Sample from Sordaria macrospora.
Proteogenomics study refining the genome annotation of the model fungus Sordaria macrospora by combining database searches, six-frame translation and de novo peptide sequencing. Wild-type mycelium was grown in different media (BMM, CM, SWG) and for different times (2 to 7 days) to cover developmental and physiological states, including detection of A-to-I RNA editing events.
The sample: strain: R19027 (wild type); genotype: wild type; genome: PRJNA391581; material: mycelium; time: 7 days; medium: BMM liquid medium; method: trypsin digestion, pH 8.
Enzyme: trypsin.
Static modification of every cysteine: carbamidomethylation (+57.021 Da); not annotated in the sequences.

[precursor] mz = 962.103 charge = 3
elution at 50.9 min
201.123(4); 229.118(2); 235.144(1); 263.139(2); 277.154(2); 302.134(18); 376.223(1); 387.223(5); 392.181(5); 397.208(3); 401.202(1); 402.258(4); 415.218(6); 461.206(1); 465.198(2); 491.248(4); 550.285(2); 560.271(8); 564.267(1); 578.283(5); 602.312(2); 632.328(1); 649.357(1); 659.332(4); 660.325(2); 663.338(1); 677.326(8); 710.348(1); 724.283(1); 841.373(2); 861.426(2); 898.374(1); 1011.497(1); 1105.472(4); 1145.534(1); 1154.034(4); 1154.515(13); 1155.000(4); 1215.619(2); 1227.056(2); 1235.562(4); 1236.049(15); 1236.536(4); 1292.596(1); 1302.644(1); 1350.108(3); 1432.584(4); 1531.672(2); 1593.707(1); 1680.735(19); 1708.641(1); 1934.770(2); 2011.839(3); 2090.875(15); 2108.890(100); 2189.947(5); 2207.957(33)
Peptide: SVDIYVVPSEDSHASEYITDCDARR (0.90)
Modified residues: only the fixed ones
Elemental formula: C121H186N34O46S
Calculated mass: 2883.2981 Da
Share of listed intensity explained: 63%
Backbone bonds with an ion: 8 of 24
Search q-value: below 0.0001
Protein: Probable Xaa-Pro aminopeptidase P (SMACR_08089, A0A8S8ZKU6)
Position in protein: 91-115
Protein's organism: Sordaria macrospora
Fragment ions: y3+ = 402.258, y13+ = 1593.707, y14+ = 1680.735, y17+ = 2011.839, y18+ = 2108.890, y21++ = 1235.562, b3+ = 302.134, b4+ = 415.218, b5+ = 578.283, y18-H2O+ = 2090.875, b4-H2O+ = 397.208, b5-H2O+ = 560.271, b6-H2O+ = 659.332, a4+ = 387.223, a5+ = 550.285, int. DI-CO = 201.123, int. DI = 229.118, int. YV-CO = 235.144, int. YV = 263.139, int. IY = 277.154, int. IYV = 376.223, int. DIY = 392.181, int. VDIY = 491.248